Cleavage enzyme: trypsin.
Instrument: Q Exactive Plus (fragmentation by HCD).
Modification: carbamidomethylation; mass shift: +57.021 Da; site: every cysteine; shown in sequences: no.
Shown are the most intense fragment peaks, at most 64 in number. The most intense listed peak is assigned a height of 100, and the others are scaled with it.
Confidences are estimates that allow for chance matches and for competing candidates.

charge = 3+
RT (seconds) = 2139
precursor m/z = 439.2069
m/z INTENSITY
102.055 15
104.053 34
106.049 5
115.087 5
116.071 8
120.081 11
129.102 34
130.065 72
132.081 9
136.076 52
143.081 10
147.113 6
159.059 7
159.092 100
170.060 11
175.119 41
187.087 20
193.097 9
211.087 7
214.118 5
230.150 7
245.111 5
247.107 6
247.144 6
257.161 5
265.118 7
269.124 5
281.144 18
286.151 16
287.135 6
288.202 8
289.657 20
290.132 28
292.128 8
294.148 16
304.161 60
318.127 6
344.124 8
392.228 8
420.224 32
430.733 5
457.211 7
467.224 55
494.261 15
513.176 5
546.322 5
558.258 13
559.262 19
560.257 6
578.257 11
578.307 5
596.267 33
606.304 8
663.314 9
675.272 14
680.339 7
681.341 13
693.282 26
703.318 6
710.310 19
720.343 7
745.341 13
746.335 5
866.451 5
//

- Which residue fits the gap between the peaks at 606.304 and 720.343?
  The step is 114.039; asparagine (N) has residue mass 114.043 and matches it.

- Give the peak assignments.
  175.119 y1, 304.161 y2, 467.224 y3, 596.267 y4, 710.310 y5, 257.161 b3, 420.224 b4, 606.304 b5, 720.343 b6, 286.151 y2-H2O, 287.135 y2-NH3, 578.257 y4-H2O, 693.282 y5-NH3, 120.081 b3-H2O²⁺, 703.318 b6-NH3, 392.228 a4, 578.307 a5, 292.128 internal AGY, 102.055 immonium E, 136.076 immonium Y, 159.092 immonium W

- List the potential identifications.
  KAGYWNEYER - 99%

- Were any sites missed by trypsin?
  1 left uncut: after K1.

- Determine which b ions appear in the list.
  b3, b4, b5 and b6.